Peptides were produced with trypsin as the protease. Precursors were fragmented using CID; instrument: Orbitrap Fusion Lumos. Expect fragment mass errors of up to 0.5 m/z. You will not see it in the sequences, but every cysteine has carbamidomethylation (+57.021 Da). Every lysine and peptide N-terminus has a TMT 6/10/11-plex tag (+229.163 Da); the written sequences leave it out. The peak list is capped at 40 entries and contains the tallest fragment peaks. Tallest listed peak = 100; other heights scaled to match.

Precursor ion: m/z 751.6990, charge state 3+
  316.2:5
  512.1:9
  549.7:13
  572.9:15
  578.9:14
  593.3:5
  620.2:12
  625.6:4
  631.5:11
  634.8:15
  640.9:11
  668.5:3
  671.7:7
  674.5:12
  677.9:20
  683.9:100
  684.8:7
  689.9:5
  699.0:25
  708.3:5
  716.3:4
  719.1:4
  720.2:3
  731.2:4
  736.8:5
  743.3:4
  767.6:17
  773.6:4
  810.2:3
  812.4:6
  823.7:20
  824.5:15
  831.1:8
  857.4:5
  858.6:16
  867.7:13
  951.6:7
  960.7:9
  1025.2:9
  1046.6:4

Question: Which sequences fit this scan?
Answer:
  FTDDDKTDHLSWEW [99%]

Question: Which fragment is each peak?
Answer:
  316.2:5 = y2-H2O
  512.1:9 = b9+++
  549.7:13 = b10+++
  572.9:15 = ?
  578.9:14 = b11+++
  593.3:5 = b3
  620.2:12 = ?
  625.6:4 = ?
  631.5:11 = ?
  634.8:15 = ?
  640.9:11 = b12+++
  668.5:3 = ?
  671.7:7 = ?
  674.5:12 = ?
  677.9:20 = ?
  683.9:100 = b13+++
  684.8:7 = ?
  689.9:5 = b8-H2O++
  699.0:25 = b8++
  708.3:5 = b4
  716.3:4 = ?
  719.1:4 = ?
  720.2:3 = ?
  731.2:4 = ?
  736.8:5 = ?
  743.3:4 = ?
  767.6:17 = b9++
  773.6:4 = y10++
  810.2:3 = ?
  812.4:6 = ?
  823.7:20 = b10++
  824.5:15 = ?
  831.1:8 = y11++
  857.4:5 = y6
  858.6:16 = b11-H2O++
  867.7:13 = b11++
  951.6:7 = b12-H2O++
  960.7:9 = b12++
  1025.2:9 = b13++
  1046.6:4 = ?

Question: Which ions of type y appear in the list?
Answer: y6, y10 and y11.